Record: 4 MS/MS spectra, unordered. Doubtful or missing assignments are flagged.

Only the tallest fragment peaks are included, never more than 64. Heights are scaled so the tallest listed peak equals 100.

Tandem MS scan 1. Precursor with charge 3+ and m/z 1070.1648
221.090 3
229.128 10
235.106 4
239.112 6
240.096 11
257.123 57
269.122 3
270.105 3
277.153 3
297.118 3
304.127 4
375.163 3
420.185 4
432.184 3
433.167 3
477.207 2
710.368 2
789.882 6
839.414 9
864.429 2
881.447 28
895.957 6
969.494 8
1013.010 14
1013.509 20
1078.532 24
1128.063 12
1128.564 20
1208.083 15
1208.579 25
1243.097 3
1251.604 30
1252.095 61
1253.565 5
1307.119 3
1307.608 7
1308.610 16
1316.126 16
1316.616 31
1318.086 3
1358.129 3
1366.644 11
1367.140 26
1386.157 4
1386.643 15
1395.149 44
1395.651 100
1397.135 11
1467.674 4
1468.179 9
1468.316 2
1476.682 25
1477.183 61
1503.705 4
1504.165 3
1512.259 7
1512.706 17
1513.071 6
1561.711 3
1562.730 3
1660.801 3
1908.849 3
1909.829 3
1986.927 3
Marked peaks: 881.447 [y7+], 1308.610 [y11+], 789.882 [y13++], 839.414 [y14++], 895.957 [y15++], 969.494 [y16++], 1013.010 [y17++], 1078.532 [y18++], 1128.063 [y19++], 1208.083 [y20++], 1251.604 [y21++], 1316.126 [y22++], 1366.644 [y23++], 1395.149 [y24++], 1476.682 [y25++], 257.123 [b3+], 420.185 [b4+], 477.207 [b5+], 864.429 [y7-NH3+], 1561.711 [y13-NH3+], 1660.801 [y14-NH3+], 1243.097 [y21-NH3++], 1307.119 [y22-H2O++], 1307.608 [y22-NH3++], 1358.129 [y23-NH3++], 1386.157 [y24-H2O++], 1386.643 [y24-NH3++], 1467.674 [y25-H2O++], 1468.179 [y25-NH3++], 1503.705 [y26-NH3++], 239.112 [b3-H2O+], 240.096 [b3-NH3+], 229.128 [a3+], 221.090 [YG internal], 235.106 [AY internal], 277.153 [YL internal], 1013.509 [y17++ isotope], 1128.564 [y19++ isotope], 1208.579 [y20++ isotope], 1252.095 [y21++ isotope], 1316.616 [y22++ isotope], 1367.140 [y23++ isotope], 1395.651 [y24++ isotope], 1477.183 [y25++ isotope]
Best match: NAAYGTESC[Carbamidomethyl]VMSFIVNRPSNEPGFYLER
ID confidence: confident, 99%
Lower-ranked matches: none in contention
Modified residues: carbamidomethylation on C9
Formula: C140H210N38O45S2
Backbone bonds with an ion: 15 of 27
Precursor neutral mass: 3207.473 Da
Order taken from the database: N1-A3, N16-R17, P18-E21, P22-R28

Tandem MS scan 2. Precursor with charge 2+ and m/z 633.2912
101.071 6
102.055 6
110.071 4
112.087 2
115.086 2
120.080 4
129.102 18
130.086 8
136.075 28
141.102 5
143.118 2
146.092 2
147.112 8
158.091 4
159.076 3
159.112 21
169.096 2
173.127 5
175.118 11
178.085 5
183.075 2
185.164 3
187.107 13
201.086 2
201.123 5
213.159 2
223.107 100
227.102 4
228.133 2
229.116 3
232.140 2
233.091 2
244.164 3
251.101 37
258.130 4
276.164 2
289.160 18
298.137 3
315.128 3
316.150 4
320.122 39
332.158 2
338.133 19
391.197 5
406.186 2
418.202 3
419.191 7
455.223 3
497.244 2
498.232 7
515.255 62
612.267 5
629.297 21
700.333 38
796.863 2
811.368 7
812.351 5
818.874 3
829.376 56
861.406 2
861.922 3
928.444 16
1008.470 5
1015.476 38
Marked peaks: 175.118 [y1+], 232.140 [y2+], 289.160 [y3+], 418.202 [y4+], 515.255 [y5+], 629.297 [y6+], 700.333 [y7+], 829.376 [y8+], 928.444 [y9+], 1015.476 [y10+], 251.101 [b2+], 338.133 [b3+], 158.091 [y1-NH3+], 497.244 [y5-H2O+], 498.232 [y5-NH3+], 612.267 [y6-NH3+], 811.368 [y8-H2O+], 812.351 [y8-NH3+], 406.186 [y8-H2O++], 233.091 [b2-H2O+], 320.122 [b3-H2O+], 419.191 [b4-H2O+], 223.107 [a2+], 159.112 [SV-CO internal], 169.096 [SV-H2O internal], 187.107 [SV internal], 201.086 [Q[Deamidated]A internal], 201.123 [VQ[Deamidated]-CO internal], 227.102 [PE internal], 229.116 [VQ[Deamidated] internal], 298.137 [SVQ[Deamidated]-H2O internal], 315.128 [Q[Deamidated]AN internal], 316.150 [SVQ[Deamidated] internal], 102.055 [E immonium], 112.087 [R-NH3 immonium], 136.075 [Y immonium]
Best match: SYSVQ[Deamidated]ANPEGGR
ID confidence: confident, 99%
Lower-ranked matches: none in contention
Modified residues: deamidation on Q5
Formula: C52H80N16O21
Backbone bonds with an ion: 10 of 11
Precursor neutral mass: 1264.568 Da
Order taken from the database: S1-Y2

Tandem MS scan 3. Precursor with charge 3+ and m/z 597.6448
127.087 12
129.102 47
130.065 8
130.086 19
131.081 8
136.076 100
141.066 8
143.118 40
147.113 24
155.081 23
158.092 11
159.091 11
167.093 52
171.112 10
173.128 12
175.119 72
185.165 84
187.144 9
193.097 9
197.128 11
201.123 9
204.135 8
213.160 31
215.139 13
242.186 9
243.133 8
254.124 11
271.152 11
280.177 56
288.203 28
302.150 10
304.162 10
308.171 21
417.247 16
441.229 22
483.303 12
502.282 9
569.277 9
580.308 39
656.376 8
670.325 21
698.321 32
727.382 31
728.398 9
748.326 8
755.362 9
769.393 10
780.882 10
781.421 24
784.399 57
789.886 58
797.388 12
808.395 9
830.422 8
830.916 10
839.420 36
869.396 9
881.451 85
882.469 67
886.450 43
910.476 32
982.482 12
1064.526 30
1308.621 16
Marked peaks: 175.119 [y1+], 304.162 [y2+], 417.247 [y3+], 580.308 [y4+], 727.382 [y5+], 784.399 [y6+], 881.451 [y7+], 441.229 [y7++], 1308.621 [y11+], 789.886 [y13++], 839.420 [y14++], 213.160 [b2+], 483.303 [b4+], 910.476 [b8+], 158.092 [y1-NH3+], 780.882 [y13-H2O++], 830.422 [y14-H2O++], 185.165 [a2+], 127.087 [PG-CO internal], 155.081 [PG internal], 215.139 [LE-CO internal], 243.133 [LE internal], 271.152 [NR internal], 302.150 [PGF internal], 136.076 [Y immonium]
Best match: IVNRPSNEPGFYLER
ID confidence: confident, 99%
Lower-ranked matches: none in contention
Modified residues: none
Formula: C80H123N23O24
Backbone bonds with an ion: 10 of 14
Precursor neutral mass: 1789.913 Da
Order taken from the database: N3-R4, P5-E8

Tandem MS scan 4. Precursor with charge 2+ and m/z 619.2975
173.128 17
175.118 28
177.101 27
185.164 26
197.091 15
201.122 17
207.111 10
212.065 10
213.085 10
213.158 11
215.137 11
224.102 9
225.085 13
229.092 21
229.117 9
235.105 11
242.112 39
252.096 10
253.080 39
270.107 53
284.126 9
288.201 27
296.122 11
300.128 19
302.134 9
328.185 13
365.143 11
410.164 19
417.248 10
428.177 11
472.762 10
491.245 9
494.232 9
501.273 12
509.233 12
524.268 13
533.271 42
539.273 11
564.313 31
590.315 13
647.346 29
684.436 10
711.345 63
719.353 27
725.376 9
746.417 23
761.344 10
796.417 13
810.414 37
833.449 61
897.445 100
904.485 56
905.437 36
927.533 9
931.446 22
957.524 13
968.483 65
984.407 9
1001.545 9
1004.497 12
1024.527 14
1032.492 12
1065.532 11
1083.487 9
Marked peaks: 175.118 [y1+], 288.201 [y2+], 417.248 [y3+], 564.313 [y4+], 711.345 [y5+], 810.414 [y6+], 897.445 [y7+], 968.483 [y8+], 1065.532 [y9+], 533.271 [y9++], 270.107 [b2+], 428.177 [b4+], 647.346 [y5-CH4SO+], 746.417 [y6-CH4SO+], 833.449 [y7-CH4SO+], 904.485 [y8-CH4SO+], 501.273 [y9-CH4SO++], 524.268 [y9-H2O++], 252.096 [b2-H2O+], 410.164 [b4-H2O+], 509.233 [b5-H2O+], 242.112 [a2+]
Best match: D[Carbamidomethyl]PASVM[Oxidation]FELR
ID confidence: likely, 70%
Lower-ranked matches: [Carbamidomethyl]-DPASVM[Oxidation]FELR (unlikely, 15%)
The fragments leave the site open.
Precursor neutral mass: 1236.580 Da

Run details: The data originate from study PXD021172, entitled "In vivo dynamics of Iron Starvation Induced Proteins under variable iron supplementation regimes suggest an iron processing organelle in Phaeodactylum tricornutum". The material is from Phaeodactylum tricornutum. Conditions of this sample: material: cells. Proteolytic enzyme: trypsin. Mass spectrometer used: Q Exactive Plus.